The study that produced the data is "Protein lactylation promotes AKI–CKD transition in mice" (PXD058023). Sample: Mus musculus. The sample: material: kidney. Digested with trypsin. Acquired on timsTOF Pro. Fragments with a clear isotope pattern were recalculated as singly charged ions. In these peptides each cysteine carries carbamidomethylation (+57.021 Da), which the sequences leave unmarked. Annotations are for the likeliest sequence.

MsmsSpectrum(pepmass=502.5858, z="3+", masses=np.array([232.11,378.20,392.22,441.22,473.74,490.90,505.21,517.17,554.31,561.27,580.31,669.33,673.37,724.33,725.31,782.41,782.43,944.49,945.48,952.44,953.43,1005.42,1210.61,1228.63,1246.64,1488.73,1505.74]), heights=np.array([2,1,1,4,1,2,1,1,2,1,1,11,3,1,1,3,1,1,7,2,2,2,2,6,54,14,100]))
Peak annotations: 232.11 [a2], 378.20 [int K(hib)Y], 441.22 [y3], 554.31 [y4], 561.27 [b4], 580.31 [y8 2+], 669.33 [y5], 673.37 [y10 2+], 724.33 [b5], 782.41 [y6], 945.48 [y7], 952.44 [b7], 1228.63 [y9-H2O], 1246.64 [y9], 1505.74 [precursor]
Top hit: CVSK(hib)YLDIHER [high]
Chemical formula: C65H104N18O21S
Calculated mass: 1504.7344 Da
Precursor error: +0.8 ppm
Explained intensity: 87%
Cleavages seen: 8 of 10
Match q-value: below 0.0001
From protein: Mitochondrial import inner membrane translocase subunit Tim10 (Timm10, P62073)
Protein positions: 54-64
Taxon: Mus musculus